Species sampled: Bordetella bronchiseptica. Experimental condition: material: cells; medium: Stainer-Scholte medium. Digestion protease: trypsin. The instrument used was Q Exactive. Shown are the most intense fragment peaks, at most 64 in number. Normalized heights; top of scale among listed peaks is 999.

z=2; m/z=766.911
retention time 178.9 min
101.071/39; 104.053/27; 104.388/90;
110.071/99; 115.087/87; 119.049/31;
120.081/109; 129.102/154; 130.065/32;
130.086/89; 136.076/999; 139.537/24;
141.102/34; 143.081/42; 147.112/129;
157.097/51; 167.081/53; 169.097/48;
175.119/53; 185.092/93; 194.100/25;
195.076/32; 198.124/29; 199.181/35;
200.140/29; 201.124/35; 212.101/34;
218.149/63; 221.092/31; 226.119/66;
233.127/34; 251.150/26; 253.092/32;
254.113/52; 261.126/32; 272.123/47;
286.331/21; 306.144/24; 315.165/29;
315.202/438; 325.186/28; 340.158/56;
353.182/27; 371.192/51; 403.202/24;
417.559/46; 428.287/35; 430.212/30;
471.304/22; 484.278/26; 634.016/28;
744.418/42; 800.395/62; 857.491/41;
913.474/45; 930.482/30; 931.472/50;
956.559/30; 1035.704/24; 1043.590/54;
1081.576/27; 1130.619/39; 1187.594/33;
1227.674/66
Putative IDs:
  AAYPSSVLMNAIPAK: 99%
Modified residues: none; Molecular formula: C69H113N17O20S; Share of listed intensity explained: 66%; Bond coverage: 10 of 14; Neutral mass: 1531.807 Da; Order not shown by the fragments: L8-A11
Fragment annotation: y1 at 147.112, y2 at 218.149, y3 at 315.202, y4 at 428.287, y8 at 857.491, y9 at 956.559, y10 at 1043.590, y11 at 1130.619, y12 at 1227.674, b2 at 143.081, b3 at 306.144, y1-H2O at 129.102, y1-NH3 at 130.086, y2-H2O at 200.140, y2-NH3 at 201.124, a2 at 115.087, int(PA-CO) at 141.102, int(PS-CO) at 157.097, int(PS-H2O) at 167.081, int(PA) at 169.097, int(PS) at 185.092, int(PSS-H2O) at 254.113, int(PSS) at 272.123, int(PSSV) at 371.192, int(LMNA) at 430.212, int(PSSVL) at 484.278, immonium M at 104.053, immonium Y at 136.076